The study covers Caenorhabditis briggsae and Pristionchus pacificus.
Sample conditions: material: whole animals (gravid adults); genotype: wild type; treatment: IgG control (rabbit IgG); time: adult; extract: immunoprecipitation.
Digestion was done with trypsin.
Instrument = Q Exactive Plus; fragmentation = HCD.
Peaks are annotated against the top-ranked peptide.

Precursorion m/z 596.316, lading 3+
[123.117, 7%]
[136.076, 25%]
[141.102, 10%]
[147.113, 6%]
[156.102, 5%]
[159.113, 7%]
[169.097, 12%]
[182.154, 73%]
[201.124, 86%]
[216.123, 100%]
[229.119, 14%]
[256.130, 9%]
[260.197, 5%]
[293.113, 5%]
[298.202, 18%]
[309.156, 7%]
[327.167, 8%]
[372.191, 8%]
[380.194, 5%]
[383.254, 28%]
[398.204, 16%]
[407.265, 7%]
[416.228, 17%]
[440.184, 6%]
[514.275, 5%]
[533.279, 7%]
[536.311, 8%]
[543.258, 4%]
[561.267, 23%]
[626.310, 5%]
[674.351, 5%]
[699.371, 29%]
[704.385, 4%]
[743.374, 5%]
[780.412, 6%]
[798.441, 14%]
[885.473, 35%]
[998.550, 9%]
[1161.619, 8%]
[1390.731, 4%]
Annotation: 147.113: y1 +K, 260.197: y2 +L, 407.265: y3 +F, 536.311: y4 +E, 699.371: y5 +Y, 798.441: y6 +V, 885.473: y7 +S, 998.550: y8 +L, 1161.619: y9 +Y, 1390.731: y12 +SAA, 229.119: b2 +DI, 626.310: b7, 201.124: a2, 256.130: int. PAS, 327.167: int. PASA, 398.204: int. PASAA, 440.184: int. YEF, 561.267: int. PASAAY, 136.076: imm Y
Interpretation: DIPASAAYLSVYEFLK
Assignment confidence: near certain, 99%
Calculated monoisotopic mass: 1785.9189 Da
Source protein: Dif-1 (WBGene00280978, A0A2A6BXT1)
Observed mass: 1785.926 Da
Order not fixed by the main ion series: D1-I2, P3-A4, S5-A7